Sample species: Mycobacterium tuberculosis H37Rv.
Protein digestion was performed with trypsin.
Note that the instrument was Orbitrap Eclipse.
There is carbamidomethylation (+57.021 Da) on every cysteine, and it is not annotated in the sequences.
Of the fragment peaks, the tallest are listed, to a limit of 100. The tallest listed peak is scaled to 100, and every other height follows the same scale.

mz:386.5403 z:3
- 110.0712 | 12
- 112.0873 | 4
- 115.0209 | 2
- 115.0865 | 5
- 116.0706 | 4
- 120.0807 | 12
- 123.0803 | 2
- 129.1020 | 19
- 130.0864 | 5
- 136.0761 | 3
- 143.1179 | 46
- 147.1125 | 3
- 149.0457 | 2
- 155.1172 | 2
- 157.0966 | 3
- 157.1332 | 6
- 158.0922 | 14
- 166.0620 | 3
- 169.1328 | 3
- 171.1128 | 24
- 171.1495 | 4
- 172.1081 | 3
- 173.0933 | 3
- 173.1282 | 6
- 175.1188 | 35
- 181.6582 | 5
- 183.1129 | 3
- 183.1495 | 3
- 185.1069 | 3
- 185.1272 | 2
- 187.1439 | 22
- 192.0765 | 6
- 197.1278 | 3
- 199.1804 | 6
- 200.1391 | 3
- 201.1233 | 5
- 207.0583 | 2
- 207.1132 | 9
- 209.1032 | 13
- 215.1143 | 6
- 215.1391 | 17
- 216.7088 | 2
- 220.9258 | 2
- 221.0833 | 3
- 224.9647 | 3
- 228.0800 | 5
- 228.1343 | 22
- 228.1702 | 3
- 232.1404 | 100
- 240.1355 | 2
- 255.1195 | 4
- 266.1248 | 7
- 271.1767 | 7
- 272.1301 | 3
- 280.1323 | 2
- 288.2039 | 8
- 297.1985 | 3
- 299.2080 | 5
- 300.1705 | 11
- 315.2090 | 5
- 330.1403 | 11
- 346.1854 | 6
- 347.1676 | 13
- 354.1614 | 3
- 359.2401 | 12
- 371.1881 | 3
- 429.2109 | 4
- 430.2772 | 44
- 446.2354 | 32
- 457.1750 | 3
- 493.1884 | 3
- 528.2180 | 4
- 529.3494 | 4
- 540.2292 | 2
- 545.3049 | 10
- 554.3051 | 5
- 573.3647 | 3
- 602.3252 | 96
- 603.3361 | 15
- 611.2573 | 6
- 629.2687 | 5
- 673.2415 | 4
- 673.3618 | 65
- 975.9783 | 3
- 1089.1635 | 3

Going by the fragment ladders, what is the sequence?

The precursor ion at m/z 386.5403 carries charge 3+, so its neutral mass is 1156.599 Da.

The y series goes from the C-terminus, and its starting value is water plus a proton (19.018):
y1 175.1188: +156.1010 = R
y2 288.2039: +113.0851 = L/I
y3 359.2401: +71.0362 = A
y4 430.2772: +71.0371 = A
y5 529.3494: +99.0722 = V
The last y ion falls 628.26 short of MH+, which corresponds to a gap, left open

The b series goes from the N-terminus, and its starting value is a proton (1.007):
b2 209.1032: +208.0959 = maybe A + H; order not shown
b3 266.1248: +57.0216 = G
b5 528.2180: +262.0932 = maybe D + F, or M + M; order not shown
b6 629.2687: +101.0507 = T

Sequence with mass gaps: (208.0959 Da)G(262.0932 Da)TVAALR. Any L could be I.

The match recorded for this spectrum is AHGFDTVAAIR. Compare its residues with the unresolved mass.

The gap of 208.0959 is AH, calculated 208.096.
The gap of 262.0932 is FD, calculated 262.095.
Peptide mass: 1156.599 Da (calculated).

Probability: 99%
Annotated peaks:
175.1188 → y1
288.2039 → y2
359.2401 → y3
430.2772 → y4
529.3494 → y5
209.1032 → b2
266.1248 → b3
528.2180 → b5
629.2687 → b6
158.0922 → y1-NH3
271.1767 → y2-NH3
611.2573 → b6-H2O
110.0712 → imm(H)
112.0873 → imm(R-NH3)
120.0807 → imm(F)